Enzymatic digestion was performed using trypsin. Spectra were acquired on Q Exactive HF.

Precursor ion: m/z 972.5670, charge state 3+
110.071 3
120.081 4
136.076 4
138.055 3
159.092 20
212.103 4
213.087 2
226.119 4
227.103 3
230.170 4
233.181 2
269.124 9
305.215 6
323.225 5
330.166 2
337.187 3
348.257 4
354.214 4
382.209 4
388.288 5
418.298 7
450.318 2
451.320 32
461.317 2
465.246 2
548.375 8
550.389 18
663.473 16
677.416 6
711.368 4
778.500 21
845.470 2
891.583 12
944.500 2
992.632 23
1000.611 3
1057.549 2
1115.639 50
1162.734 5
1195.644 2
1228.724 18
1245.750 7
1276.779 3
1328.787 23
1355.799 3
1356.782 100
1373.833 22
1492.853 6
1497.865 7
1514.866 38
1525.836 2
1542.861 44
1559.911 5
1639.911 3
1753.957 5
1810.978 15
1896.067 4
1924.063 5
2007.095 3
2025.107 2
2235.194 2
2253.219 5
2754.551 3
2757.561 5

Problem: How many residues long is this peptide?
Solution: 20 amino acid residues.

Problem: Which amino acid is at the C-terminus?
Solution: Lysine, symbol K.

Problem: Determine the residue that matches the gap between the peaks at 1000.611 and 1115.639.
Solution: The gap amounts to 115.028; the matching residue is aspartate (D) at residue mass 115.027.

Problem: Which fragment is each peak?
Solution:
451.32	y1
550.39	y2
663.47	y3
778.50	y4
891.58	y5
992.63	y6
1162.73	y8
1276.78	y9
1373.83	y10
1559.91	y11
461.32	b1
1000.61	b6
1115.64	b7
1228.72	b8
1356.78	b9
1542.86	b10
1639.91	b11
1753.96	b12
1810.98	b13
1924.06	b14
2025.11	b15
2253.22	b17
1525.84	b10-NH3
2007.10	b15-H2O
2235.19	b17-H2O
1328.79	a9
1514.87	a10
1896.07	a14
212.10	internal PN
269.12	internal PNG
330.17	internal VTE
382.21	internal PNGI
159.09	immonium W
305.22	cleaved tag

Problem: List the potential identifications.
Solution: [TMTpro]-RPLVTEDIQWPNGITLDLVK[TMTpro]
Confidence in the match: 0.99

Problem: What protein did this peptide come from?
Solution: Very low-density lipoprotein receptor (Vldlr, P98166), residues 592 to 611.